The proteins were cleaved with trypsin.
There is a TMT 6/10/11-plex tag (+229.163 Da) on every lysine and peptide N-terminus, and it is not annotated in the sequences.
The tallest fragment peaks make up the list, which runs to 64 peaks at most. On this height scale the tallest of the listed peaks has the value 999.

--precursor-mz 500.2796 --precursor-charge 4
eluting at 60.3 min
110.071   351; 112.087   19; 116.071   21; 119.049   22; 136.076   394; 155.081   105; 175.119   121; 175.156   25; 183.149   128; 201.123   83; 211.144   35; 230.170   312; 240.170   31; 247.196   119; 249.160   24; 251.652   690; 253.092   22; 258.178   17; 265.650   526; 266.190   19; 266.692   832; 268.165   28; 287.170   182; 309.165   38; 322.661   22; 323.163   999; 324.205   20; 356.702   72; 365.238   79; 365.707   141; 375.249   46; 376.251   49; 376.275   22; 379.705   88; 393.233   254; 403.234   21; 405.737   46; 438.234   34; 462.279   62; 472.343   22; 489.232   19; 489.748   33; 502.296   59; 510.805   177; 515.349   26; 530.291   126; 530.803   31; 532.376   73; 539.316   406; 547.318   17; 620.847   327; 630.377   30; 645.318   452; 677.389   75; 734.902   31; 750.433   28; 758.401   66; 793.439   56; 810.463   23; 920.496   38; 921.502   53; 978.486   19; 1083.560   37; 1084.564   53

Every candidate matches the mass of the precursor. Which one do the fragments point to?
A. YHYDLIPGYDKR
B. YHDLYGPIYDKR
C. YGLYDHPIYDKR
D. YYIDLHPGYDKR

Candidate B. b and y ions with a match: 11 for A, 21 for B, 11 for C and 7 for D.

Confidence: 0.99
Fragment ions: Imm-H (110.071); Imm-R-NH3 (112.087); Imm-Y (136.076); GP internal (155.081); y1 (175.119); PI-CO internal (183.149); PI internal (211.144); tag ion (230.170); HD internal (253.092); y2-NH3^2 (258.178); b2^2 (265.650); y2^2 (266.692); GPI internal (268.165); b3^2 (323.163); y3^2 (324.205); a1 (365.238); b4^2 (379.705); b1 (393.233); y4^2 (405.737); y5^2 (462.279); PIYD internal (489.232); b6^2 (489.748); a2 (502.296); y6^2 (510.805); y2-NH3 (515.349); b2 (530.291); y7-NH3^2 (530.803); y2 (532.376); y7^2 (539.316); y8^2 (620.847); y3-NH3 (630.377); b3 (645.318); y9^2 (677.389); y10^2 (734.902); b4 (758.401); y4-NH3 (793.439); y4 (810.463); b6 (978.486)